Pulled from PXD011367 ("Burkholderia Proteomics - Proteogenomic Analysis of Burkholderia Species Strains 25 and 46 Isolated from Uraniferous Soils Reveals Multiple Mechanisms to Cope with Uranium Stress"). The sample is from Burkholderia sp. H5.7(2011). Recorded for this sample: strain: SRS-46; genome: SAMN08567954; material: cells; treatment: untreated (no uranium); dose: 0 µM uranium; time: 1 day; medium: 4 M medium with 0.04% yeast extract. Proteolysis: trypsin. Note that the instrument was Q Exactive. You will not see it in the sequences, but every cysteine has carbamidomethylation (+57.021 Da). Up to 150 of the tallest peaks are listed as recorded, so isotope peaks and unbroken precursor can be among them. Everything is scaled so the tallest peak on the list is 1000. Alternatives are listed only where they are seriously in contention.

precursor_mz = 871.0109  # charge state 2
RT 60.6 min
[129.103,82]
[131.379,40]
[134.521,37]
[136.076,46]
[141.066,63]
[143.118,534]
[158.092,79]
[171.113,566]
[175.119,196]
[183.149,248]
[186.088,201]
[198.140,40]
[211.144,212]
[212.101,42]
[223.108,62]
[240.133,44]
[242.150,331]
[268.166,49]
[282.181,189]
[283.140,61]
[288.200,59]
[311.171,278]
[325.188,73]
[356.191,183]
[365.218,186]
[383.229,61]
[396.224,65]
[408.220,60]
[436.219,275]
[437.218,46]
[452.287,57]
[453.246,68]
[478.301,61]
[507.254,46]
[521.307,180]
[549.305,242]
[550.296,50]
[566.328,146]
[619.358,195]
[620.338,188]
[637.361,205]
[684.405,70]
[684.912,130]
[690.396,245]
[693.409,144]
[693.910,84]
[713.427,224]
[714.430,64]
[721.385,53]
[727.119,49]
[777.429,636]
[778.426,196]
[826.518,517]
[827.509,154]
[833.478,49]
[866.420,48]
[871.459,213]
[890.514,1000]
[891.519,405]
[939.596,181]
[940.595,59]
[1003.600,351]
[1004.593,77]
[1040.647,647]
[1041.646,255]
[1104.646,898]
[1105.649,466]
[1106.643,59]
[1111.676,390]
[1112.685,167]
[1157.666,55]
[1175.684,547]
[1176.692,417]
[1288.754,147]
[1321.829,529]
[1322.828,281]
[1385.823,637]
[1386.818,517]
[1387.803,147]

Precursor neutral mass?
1740.007 Da. Working: subtract the proton mass 1.00728 from the m/z, then multiply by 2.

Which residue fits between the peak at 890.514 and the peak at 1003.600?
The interval measures 113.086 and matches leucine or isoleucine (L/I), residue mass 113.084.

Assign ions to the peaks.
[(175.119, "y1 +R"), (288.200, "y2 +L"), (619.358, "y5 +AM[Oxidation]L"), (690.396, "y6 +A"), (777.429, "y7 +S"), (890.514, "y8 +L"), (1003.600, "y9 +I"), (1104.646, "y10 +T"), (1175.684, "y11 +A"), (1288.754, "y12 +L"), (1385.823, "y13 +P"), (693.409, "y13 2+"), (171.113, "b2 +GI"), (242.150, "b3 +A"), (356.191, "b4 +N"), (453.246, "b5 +P"), (566.328, "b6 +L"), (637.361, "b7 +A"), (158.092, "y1-NH3"), (713.427, "y7-CH4SO"), (826.518, "y8-CH4SO"), (939.596, "y9-CH4SO"), (1040.647, "y10-CH4SO"), (1111.676, "y11-CH4SO"), (1157.666, "y11-H2O"), (684.405, "y13-H2O 2+"), (436.219, "b5-NH3"), (549.305, "b6-NH3"), (620.338, "b7-NH3"), (721.385, "b8-NH3"), (833.478, "b9-H2O"), (143.118, "a2"), (183.149, "PL-CO internal"), (186.088, "AN internal"), (211.144, "PL internal"), (212.101, "NP internal"), (282.181, "PLA internal"), (283.140, "ANP internal"), (325.188, "NPL internal"), (383.229, "PLAT internal"), (396.224, "IANP internal"), (437.218, "b5-NH3 isotope"), (693.910, "y13 2+ isotope"), (714.430, "y7-CH4SO isotope"), (778.426, "y7 isotope"), (891.519, "y8 isotope"), (940.595, "y9-CH4SO isotope"), (1041.646, "y10-CH4SO isotope"), (1105.649, "y10 isotope"), (1106.643, "y10 2nd isotope"), (1112.685, "y11-CH4SO isotope"), (1176.692, "y11 isotope"), (1386.818, "y13 isotope")]

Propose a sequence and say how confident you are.
GIANPLATILSAAM[Oxidation]LLR - 0.99

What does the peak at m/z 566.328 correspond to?
The peak at m/z 566.328 comes from b6, that is, the first 6 residues (GIANPL), charge 1+.

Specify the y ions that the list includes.
y1, y2, y5, y6, y7, y8, y9, y10, y11, y12 and y13.

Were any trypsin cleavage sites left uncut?
Missed cleavages: none.

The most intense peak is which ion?
What appears at m/z 890.514 is y8, namely the last 8 residues (LSAAMLLR), charge 1+.